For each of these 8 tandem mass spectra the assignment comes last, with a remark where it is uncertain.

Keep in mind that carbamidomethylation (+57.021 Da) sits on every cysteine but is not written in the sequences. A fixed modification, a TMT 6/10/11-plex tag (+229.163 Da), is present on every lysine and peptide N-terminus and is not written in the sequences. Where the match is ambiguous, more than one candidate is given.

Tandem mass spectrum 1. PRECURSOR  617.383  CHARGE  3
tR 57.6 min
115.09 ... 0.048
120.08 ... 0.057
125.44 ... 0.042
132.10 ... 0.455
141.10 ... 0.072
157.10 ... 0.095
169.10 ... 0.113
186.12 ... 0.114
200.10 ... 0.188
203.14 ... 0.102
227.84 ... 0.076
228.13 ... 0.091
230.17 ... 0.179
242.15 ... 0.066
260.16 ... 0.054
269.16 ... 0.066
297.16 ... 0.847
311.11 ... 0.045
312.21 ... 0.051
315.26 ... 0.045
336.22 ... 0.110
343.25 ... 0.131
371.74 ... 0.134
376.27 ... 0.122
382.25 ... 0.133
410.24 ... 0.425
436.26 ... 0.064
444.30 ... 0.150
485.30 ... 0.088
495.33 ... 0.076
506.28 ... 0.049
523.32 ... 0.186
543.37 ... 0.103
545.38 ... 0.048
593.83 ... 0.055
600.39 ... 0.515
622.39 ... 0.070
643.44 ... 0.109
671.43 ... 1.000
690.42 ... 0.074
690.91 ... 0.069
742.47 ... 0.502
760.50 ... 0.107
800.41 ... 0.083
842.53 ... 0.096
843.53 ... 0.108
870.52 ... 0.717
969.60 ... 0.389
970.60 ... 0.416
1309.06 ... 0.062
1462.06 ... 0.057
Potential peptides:
1. LTVGAAQVPAQLLVGAL 99%
Formula: C82[13C]4H149N20[15N]O23; Monoisotopic mass: 1849.1240 Da; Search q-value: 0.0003; Residues the ladder does not order: P9-V14
Annotation: [(132.10, "y1+"), (141.10, "PA-CO internal"), (157.10, "VG internal"), (169.10, "PA internal"), (200.10, "AQ internal"), (203.14, "y2+"), (228.13, "QV internal"), (230.17, "whole tag"), (242.15, "y3-H2O+"), (260.16, "y3+"), (297.16, "PAQ internal"), (315.26, "a1+"), (343.25, "b1+"), (410.24, "PAQL internal"), (444.30, "b2+"), (523.32, "PAQLL internal"), (543.37, "b3+"), (600.39, "b4+"), (622.39, "PAQLLV internal"), (643.44, "a5+"), (671.43, "b5+"), (742.47, "b6+"), (842.53, "a7+"), (870.52, "b7+"), (969.60, "b8+"), (970.60, "b8+ isotope")]

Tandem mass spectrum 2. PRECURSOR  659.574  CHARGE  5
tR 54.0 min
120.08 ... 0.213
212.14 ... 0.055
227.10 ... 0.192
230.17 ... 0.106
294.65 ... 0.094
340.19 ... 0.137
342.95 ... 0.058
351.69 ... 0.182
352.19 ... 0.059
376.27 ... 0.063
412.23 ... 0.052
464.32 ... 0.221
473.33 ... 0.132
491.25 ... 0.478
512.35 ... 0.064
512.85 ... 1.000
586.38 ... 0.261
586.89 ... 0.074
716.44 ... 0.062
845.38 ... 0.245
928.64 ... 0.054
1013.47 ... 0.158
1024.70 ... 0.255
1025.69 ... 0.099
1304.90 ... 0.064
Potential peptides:
1. TCPPCPAPELLGGPSVFLFPPKPK 90%
Formula: C146[13C]12H248N31[15N]3O37S2; Monoisotopic mass: 3292.8325 Da; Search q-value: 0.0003; Residues the ladder does not order: T1-C2, P3-C5, P6-A7, P8-L18, P21-K22
Annotation: [(120.08, "Imm-F"), (227.10, "PE internal"), (230.17, "whole tag"), (340.19, "PEL internal"), (376.27, "y1+"), (464.32, "y4++"), (473.33, "y2+"), (491.25, "b2+"), (512.85, "y5++"), (586.38, "y6++"), (845.38, "b5+"), (1013.47, "b7+")]

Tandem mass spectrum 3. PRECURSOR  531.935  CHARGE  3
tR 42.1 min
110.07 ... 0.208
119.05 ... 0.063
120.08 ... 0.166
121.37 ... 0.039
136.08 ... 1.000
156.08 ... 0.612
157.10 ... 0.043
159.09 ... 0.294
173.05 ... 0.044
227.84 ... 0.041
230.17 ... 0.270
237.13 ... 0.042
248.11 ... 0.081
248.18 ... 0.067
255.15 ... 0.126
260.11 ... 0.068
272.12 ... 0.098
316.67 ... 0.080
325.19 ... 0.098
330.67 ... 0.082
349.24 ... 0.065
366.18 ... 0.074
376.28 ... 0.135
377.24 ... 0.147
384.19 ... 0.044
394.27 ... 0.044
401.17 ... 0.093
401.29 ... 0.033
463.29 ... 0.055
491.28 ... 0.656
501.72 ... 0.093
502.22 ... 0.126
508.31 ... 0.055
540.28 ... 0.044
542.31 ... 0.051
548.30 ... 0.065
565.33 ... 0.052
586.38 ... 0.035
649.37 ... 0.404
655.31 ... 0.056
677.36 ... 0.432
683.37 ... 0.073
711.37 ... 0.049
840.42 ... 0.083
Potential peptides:
1. FNWYVDGVEVH 99%
Formula: C73[13C]4H105N16[15N]O20; Monoisotopic mass: 1592.7826 Da; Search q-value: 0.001; Residues the ladder does not order: G7-V8
Annotation: [(110.07, "Imm-H"), (120.08, "Imm-F"), (136.08, "Imm-Y"), (156.08, "y1+"), (157.10, "GV internal"), (159.09, "Imm-W"), (173.05, "DG internal"), (230.17, "whole tag"), (237.13, "y2-H2O+"), (255.15, "y2+"), (272.12, "VDG internal"), (349.24, "a1+"), (366.18, "y3-H2O+"), (377.24, "b1+"), (384.19, "y3+"), (401.17, "DGVE internal"), (463.29, "a2+"), (491.28, "b2+"), (540.28, "y5+"), (649.37, "a3+"), (655.31, "y6+"), (677.36, "b3+"), (840.42, "b4+")]

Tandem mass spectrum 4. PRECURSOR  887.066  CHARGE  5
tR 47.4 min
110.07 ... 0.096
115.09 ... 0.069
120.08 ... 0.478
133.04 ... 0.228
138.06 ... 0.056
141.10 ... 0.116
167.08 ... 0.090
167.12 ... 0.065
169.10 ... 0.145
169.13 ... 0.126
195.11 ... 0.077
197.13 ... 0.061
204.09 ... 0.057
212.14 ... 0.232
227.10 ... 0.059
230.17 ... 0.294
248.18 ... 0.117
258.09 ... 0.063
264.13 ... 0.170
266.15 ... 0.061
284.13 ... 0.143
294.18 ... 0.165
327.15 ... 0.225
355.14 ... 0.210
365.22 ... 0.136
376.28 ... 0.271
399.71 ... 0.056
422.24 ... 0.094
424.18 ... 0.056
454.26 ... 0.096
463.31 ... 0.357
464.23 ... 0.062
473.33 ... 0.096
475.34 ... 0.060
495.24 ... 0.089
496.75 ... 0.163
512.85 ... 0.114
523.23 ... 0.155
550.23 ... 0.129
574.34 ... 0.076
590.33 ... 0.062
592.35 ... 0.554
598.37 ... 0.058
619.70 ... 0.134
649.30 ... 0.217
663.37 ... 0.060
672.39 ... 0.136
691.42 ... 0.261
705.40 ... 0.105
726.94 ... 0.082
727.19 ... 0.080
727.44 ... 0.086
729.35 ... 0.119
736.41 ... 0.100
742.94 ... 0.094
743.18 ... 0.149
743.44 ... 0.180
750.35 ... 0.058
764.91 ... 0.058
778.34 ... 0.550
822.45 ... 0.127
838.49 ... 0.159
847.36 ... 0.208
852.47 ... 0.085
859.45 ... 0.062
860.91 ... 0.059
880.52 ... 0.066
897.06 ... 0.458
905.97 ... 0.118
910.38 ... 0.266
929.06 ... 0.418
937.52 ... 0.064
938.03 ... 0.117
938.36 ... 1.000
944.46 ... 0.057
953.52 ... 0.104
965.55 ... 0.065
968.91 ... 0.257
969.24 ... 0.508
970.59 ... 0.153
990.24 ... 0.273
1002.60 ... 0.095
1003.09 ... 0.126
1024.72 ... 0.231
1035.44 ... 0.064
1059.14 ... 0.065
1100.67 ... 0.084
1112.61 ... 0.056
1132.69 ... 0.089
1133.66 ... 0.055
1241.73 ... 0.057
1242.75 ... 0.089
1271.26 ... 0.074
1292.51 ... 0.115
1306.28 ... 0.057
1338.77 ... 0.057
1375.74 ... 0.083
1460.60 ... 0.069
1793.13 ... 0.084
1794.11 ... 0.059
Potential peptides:
1. CCVECPPCPAPPVAGPSVFLFPPKPKDTLM[Oxidation]ISR with an M+3 precursor 85%
Formula: C190[13C]12H322N45[15N]3O52S5; Monoisotopic mass: 4427.2945 Da; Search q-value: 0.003; Residues the ladder does not order: C1-C2, P7-C8, P9-A10, P11-F19, P23-D27, T28-R33
Annotation: [(120.08, "Imm-F"), (133.04, "Imm-C(cam)"), (230.17, "whole tag"), (266.15, "PAP internal"), (294.18, "PPV internal"), (355.14, "CPP internal"), (365.22, "APPV internal"), (422.24, "PPVAG internal"), (550.23, "b2+"), (574.34, "KDT internal"), (619.70, "y12+++"), (649.30, "b3+"), (736.41, "y6+"), (750.35, "a4+"), (778.34, "b4+"), (880.52, "y11++"), (897.06, "y12-CH4SO++"), (910.38, "a5+"), (929.06, "y12++"), (938.36, "b5+"), (970.59, "y13-CH4SO++"), (990.24, "y23+++"), (1002.60, "y13++"), (1035.44, "b6+"), (1059.14, "y14++"), (1292.51, "b8+"), (1460.60, "b10+")]

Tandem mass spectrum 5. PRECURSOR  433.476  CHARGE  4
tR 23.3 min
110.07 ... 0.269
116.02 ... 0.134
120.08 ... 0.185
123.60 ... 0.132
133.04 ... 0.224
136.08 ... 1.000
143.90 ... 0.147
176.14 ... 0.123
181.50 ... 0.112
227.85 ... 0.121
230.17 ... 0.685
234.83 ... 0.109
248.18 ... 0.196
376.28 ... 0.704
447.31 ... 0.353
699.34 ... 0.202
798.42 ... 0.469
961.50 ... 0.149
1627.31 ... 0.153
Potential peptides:
1. AEDT[Dehydrated]AVYYCAK 35%
2. AE[Dehydrated]DTAVYYCAK 25%
3. AED[Dehydrated]TAVYYCAK 25%
Annotation (best match): [(133.04, "Imm-C(cam)"), (136.08, "Imm-Y"), (230.17, "whole tag"), (376.28, "y1+"), (447.31, "y2+"), (699.34, "b5+"), (798.42, "b6+"), (961.50, "b7+")]

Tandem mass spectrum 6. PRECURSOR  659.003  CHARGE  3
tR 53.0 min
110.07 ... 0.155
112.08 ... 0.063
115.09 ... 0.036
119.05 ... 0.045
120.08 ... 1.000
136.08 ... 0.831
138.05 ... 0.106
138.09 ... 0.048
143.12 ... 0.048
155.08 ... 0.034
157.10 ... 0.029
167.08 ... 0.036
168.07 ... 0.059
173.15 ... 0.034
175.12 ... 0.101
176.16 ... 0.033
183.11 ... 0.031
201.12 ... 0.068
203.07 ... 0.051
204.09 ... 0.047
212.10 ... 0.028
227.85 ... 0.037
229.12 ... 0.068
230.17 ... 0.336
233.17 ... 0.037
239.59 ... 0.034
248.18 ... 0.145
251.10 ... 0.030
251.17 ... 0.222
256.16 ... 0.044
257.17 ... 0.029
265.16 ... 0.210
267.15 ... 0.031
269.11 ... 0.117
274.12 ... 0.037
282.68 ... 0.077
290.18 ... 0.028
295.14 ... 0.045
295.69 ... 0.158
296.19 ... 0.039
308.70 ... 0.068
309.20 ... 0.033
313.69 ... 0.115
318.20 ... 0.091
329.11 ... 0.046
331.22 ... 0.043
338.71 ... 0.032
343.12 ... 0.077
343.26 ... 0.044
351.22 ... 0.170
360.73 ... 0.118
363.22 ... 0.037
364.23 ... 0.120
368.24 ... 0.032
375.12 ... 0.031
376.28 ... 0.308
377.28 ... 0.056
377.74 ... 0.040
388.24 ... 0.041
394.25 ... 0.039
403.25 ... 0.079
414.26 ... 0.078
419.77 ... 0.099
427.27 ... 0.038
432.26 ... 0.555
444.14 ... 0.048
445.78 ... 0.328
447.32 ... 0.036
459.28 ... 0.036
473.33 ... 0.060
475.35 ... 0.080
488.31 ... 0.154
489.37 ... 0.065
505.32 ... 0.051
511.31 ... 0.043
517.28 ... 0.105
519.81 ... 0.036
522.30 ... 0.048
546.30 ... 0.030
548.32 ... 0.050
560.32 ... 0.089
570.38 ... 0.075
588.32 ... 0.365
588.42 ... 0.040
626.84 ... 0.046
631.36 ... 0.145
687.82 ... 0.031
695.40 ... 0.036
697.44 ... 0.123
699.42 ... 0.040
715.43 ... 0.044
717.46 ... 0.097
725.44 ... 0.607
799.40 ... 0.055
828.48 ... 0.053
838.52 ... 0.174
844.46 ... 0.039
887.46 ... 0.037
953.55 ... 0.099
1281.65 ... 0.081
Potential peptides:
1. TTPPVLDSDGSFFLYS 85%
Formula: C89[13C]4H136N17[15N]O29; Monoisotopic mass: 1973.9825 Da; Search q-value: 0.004; Residues the ladder does not order: P3-V5, S8-L14, Y15-S16
Annotation: [(120.08, "Imm-F"), (136.08, "Imm-Y"), (230.17, "whole tag"), (251.10, "y2-H2O+"), (269.11, "y2+"), (331.22, "b1+"), (414.26, "b2-H2O+"), (432.26, "b2+"), (697.44, "a5+"), (725.44, "b5+"), (838.52, "b6+"), (953.55, "b7+"), (1281.65, "b11-H2O+")]

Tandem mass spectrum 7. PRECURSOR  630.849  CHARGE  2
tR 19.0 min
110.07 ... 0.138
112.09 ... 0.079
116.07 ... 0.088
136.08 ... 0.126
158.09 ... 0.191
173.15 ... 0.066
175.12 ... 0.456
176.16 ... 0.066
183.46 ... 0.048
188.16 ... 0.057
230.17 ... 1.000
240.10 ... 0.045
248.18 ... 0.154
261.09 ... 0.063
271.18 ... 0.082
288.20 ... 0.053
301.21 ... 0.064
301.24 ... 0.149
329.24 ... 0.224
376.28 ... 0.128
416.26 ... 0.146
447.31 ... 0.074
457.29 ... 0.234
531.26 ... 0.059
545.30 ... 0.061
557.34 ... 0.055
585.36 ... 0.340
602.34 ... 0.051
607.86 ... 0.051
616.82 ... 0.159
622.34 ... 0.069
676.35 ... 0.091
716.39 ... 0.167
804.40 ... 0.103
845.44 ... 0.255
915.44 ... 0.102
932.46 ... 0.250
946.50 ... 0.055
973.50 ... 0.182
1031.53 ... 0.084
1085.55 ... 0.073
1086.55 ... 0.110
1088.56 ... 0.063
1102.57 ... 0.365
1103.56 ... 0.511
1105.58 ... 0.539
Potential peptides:
1. VQQMEQLR 99%
Formula: C50[13C]4H94N15[15N]O16S; Monoisotopic mass: 1259.6859 Da; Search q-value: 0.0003; Residues the ladder does not order: none
Annotation: [(112.09, "Imm-R-NH3"), (158.09, "y1-NH3+"), (175.12, "y1+"), (230.17, "whole tag"), (261.09, "ME internal"), (271.18, "y2-NH3+"), (288.20, "y2+"), (301.24, "a1+"), (329.24, "b1+"), (416.26, "y3+"), (457.29, "b2+"), (545.30, "y4+"), (585.36, "b3+"), (622.34, "p-NH3++"), (676.35, "y5+"), (716.39, "b4+"), (804.40, "y6+"), (845.44, "b5+"), (915.44, "y7-NH3+"), (932.46, "y7+"), (973.50, "b6+")]

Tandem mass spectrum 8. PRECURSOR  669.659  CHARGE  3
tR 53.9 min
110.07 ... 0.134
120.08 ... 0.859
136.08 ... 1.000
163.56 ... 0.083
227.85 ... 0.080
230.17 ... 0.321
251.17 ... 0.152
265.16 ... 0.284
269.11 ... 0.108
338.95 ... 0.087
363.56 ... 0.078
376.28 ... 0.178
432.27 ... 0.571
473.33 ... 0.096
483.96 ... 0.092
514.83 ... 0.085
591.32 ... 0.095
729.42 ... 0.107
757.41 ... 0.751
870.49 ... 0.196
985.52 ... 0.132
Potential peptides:
1. TTPPMLDSDGSFFLYS 90%
Formula: C89[13C]4H136N17[15N]O29S; Monoisotopic mass: 2005.9546 Da; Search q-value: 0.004; Residues the ladder does not order: T1-T2, P3-M5, S8-L14, Y15-S16
Annotation: [(120.08, "Imm-F"), (136.08, "Imm-Y"), (230.17, "whole tag"), (269.11, "y2+"), (432.27, "b2+"), (729.42, "a5+"), (757.41, "b5+"), (870.49, "b6+"), (985.52, "b7+")]

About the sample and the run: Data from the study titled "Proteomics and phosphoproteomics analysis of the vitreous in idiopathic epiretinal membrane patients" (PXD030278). In terms of species, the sample is from Homo sapiens. Vitreous lysed with protease and phosphatase inhibitors, acetone-precipitated, trypsin-digested, TMT-labelled, high-pH RP fractionated into 9 fractions, IMAC phosphopeptide enrichment; nanoLC-MS/MS on Orbitrap Exploris 480 with FAIMS, DDA HCD. The sample: material: vitreous humor. Proteolytic enzyme: trypsin. Which instrument and fragmentation? Orbitrap Exploris 480 and HCD.